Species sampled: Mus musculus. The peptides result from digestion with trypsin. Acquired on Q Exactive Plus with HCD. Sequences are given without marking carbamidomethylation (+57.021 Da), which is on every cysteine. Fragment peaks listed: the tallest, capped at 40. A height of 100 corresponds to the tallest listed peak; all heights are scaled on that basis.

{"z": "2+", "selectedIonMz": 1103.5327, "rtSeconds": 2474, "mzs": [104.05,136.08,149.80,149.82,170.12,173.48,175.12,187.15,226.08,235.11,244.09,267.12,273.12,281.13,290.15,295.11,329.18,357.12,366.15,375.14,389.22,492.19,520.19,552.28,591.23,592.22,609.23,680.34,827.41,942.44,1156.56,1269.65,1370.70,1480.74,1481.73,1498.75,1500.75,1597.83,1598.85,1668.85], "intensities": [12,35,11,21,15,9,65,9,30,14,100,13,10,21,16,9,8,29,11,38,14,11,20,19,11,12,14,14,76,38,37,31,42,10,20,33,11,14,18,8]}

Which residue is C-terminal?
Arginine (R).

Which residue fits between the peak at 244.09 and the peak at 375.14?
Between the peaks lies a gap of 131.05, matching methionine (M), for which the residue mass is 131.04.

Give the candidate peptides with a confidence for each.
ENMYAVQTLK[+86.0368]DFQYVDR
Conf.: high

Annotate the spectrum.
| m/z | ion |
|---|---|
| 175.12 | y1 +R |
| 290.15 | y2 +D |
| 389.22 | y3 +V |
| 552.28 | y4 +Y |
| 680.34 | y5 +Q |
| 827.41 | y6 +F |
| 942.44 | y7 +D |
| 1156.56 | y8 +K[+86.0368] |
| 1269.65 | y9 +L |
| 1370.70 | y10 +T |
| 1498.75 | y11 +Q |
| 1597.83 | y12 +V |
| 1668.85 | y13 +A |
| 244.09 | b2 +EN |
| 375.14 | b3 +M |
| 609.23 | b5 +YA |
| 273.12 | y2-NH3 |
| 1480.74 | y11-H2O |
| 1481.73 | y11-NH3 |
| 226.08 | b2-H2O |
| 357.12 | b3-H2O |
| 520.19 | b4-H2O |
| 591.23 | b5-H2O |
| 592.22 | b5-NH3 |
| 235.11 | int YA |
| 267.12 | int MY-CO |
| 295.11 | int MY |
| 329.18 | int VQT |
| 366.15 | int MYA |
| 104.05 | M immonium |
| 136.08 | Y immonium |

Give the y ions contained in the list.
y1, y2, y3, y4, y5, y6, y7, y8, y9, y10, y11, y12 and y13.

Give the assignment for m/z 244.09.
m/z 244.09 = b2; the first 2 residues (EN), charge 1+.

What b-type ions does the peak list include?
b2, b3 and b5.

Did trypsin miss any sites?
It has none.